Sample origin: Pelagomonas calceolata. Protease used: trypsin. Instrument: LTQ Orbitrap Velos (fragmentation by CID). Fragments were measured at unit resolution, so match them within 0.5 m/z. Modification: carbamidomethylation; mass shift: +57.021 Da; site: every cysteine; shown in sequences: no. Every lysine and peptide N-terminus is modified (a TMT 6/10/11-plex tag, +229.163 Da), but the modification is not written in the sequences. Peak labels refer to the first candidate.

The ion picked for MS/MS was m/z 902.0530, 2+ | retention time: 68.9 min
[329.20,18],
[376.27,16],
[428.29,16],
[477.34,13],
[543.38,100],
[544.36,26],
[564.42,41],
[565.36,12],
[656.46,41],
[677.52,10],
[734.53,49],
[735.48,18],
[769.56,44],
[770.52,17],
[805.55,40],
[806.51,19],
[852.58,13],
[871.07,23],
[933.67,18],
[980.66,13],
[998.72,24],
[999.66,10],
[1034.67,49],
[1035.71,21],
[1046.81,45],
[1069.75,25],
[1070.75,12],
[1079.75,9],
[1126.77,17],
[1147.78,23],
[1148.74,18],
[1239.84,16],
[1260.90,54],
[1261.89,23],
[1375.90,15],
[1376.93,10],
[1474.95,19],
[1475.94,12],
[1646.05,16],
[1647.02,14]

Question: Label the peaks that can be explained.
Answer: {"y1": 376.27, "y2": 477.34, "y3": 564.42, "y4": 677.52, "y5": 734.53, "y6": 805.55, "y7": 933.67, "y8": 1034.67, "y9": 1147.78, "y10": 1260.90, "y11": 1375.90, "y12": 1474.95, "b1": 329.20, "b2": 428.29, "b3": 543.38, "b4": 656.46, "b5": 769.56, "b7": 998.72, "b8": 1069.75, "b9": 1126.77, "b10": 1239.84, "b6-H2O": 852.58, "b7-H2O": 980.66, "b3 M+1": 544.36, "y3 M+1": 565.36, "y5 M+1": 735.48, "b5 M+1": 770.52, "y6 M+1": 806.51, "b7 M+1": 999.66, "y8 M+1": 1035.71, "b8 M+1": 1070.75, "y9 M+1": 1148.74, "y10 M+1": 1261.89, "y11 M+1": 1376.93, "y12 M+1": 1475.94}

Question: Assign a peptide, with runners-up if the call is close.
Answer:
* VVDLLTQAGISTK, probability 99%

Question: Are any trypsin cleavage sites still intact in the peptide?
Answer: None.

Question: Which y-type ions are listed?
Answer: y1, y2, y3, y4, y5, y6, y7, y8, y9, y10, y11 and y12.